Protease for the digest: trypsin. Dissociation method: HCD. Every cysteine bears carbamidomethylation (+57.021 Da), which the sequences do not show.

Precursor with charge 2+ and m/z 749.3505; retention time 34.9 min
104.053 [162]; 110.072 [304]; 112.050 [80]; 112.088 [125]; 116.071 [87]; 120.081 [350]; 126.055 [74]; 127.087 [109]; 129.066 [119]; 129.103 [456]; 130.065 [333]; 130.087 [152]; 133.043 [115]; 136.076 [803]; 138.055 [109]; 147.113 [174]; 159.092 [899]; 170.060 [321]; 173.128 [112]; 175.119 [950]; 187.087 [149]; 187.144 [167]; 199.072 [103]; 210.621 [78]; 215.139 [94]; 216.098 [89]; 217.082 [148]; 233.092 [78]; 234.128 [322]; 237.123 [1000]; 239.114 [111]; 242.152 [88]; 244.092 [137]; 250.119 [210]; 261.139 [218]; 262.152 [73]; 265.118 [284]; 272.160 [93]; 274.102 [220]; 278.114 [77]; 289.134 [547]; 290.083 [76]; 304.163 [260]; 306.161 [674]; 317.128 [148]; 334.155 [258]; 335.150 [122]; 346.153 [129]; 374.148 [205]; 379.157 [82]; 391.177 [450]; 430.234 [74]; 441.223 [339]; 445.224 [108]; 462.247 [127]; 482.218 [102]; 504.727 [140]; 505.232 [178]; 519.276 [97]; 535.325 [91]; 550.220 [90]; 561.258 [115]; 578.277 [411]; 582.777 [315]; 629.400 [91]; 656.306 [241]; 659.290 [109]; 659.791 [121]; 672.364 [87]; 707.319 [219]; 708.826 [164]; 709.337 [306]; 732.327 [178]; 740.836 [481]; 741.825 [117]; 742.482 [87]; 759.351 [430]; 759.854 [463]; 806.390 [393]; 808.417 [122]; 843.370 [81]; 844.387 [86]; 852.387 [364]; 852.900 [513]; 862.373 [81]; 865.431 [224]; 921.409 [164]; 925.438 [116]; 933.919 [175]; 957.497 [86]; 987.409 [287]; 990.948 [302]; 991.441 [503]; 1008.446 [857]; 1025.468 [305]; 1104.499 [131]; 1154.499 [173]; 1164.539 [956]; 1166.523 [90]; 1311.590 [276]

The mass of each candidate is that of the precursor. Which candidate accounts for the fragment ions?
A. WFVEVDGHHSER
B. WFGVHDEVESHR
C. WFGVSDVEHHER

C. Ion types: b and y; matched: 7 for A, 9 for B and 15 for C.

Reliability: very strong, 99%
Peak identities:
  110.07 imm(H)
  112.09 imm(R-NH3)
  120.08 imm(F)
  159.09 imm(W)
  175.12 y(1)+
  304.16 y(2)+
  306.16 a(2)+
  334.16 b(2)+
  391.18 b(3)+
  441.22 y(3)+
  504.73 y(8)++
  505.23 y(8)++ isotope
  561.26 y(4)-NH3+
  578.28 y(4)+
  582.78 y(10)++
  656.31 y(11)++
  707.32 y(5)+
  740.84 precursor-NH3++
  806.39 y(6)+
  921.41 y(7)+
  991.44 y(8)-NH3+
  1008.45 y(8)+
  1164.54 y(10)+
  1311.59 y(11)+